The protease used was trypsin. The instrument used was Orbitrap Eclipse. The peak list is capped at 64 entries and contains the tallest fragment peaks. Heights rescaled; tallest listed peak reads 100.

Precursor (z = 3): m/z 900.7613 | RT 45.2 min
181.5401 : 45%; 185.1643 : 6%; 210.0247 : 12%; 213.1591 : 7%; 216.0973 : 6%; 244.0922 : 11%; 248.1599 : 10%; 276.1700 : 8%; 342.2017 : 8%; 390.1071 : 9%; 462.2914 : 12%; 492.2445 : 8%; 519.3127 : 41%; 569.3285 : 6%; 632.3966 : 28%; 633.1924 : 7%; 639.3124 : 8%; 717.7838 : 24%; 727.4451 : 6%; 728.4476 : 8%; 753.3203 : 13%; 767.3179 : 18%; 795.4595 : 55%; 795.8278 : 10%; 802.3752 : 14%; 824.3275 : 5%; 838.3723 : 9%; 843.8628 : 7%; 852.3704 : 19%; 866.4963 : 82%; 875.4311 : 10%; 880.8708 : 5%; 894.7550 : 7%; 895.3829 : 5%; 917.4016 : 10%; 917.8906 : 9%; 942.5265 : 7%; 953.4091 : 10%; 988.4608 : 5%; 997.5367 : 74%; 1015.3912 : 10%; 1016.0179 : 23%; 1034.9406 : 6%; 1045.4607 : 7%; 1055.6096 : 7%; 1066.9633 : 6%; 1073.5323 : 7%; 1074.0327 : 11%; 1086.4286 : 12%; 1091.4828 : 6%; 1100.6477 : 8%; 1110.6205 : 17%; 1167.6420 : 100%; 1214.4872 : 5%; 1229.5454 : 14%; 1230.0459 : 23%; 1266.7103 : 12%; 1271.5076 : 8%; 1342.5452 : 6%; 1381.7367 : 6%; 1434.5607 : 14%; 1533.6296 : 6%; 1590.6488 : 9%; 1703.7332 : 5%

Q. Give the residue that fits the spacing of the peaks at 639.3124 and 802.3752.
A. Observed 163.0628, residue mass 163.0633, matched to tyrosine (Y).

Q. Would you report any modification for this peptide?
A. Reportable modification: yes; carbamidomethylation on C9.

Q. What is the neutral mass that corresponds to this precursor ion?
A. Take the m/z, subtract 1.00728, multiply what remains by 3, and you get 2699.262 Da.

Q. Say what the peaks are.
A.
mz,ion
248.1599,y2 +TK
462.2914,y4 +TI
519.3127,y5 +G
632.3966,y6 +L
795.4595,y7 +Y
866.4963,y8 +A
997.5367,y9 +M
1110.6205,y10 +L
1167.6420,y11 +G
1266.7103,y12 +V
1381.7367,y13 +D
276.1700,b2 +FK
492.2445,b4 +TD
639.3124,b5 +F
802.3752,b6 +Y
917.4016,b7 +D
1045.4607,b8 +Q
1434.5607,b11 +C(cam)ND
717.7838,b11 2+
1533.6296,b12 +V
767.3179,b12 2+
1590.6488,b13 +G
795.8278,b13 2+
1703.7332,b14 +L
852.3704,b14 2+
917.8906,b15 2+ +M
953.4091,b16 2+ +A
1034.9406,b17 2+ +Y
1091.4828,b18 2+ +L
843.8628,b14-NH3 2+
894.7550,precursor-H2O 3+
216.0973,int DQ-CO
244.0922,int DQ
390.1071,int C(cam)ND

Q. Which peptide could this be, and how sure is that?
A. FKTDFYDQC(cam)NDVGLMAYLGTITK (firm, 99%)

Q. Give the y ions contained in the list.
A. y2, y4, y5, y6, y7, y8, y9, y10, y11, y12 and y13.

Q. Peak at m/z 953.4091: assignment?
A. At m/z 953.4091 the ion is b16 2+, which denotes the first 16 residues (FKTDFYDQCNDVGLMA), charge 2+.

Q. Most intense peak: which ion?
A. That peak, m/z 1167.6420, is y11: the last 11 residues (GLMAYLGTITK), charge 1+.

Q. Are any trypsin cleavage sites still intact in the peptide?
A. The missed-cleavage count is 1, with no cut after K2.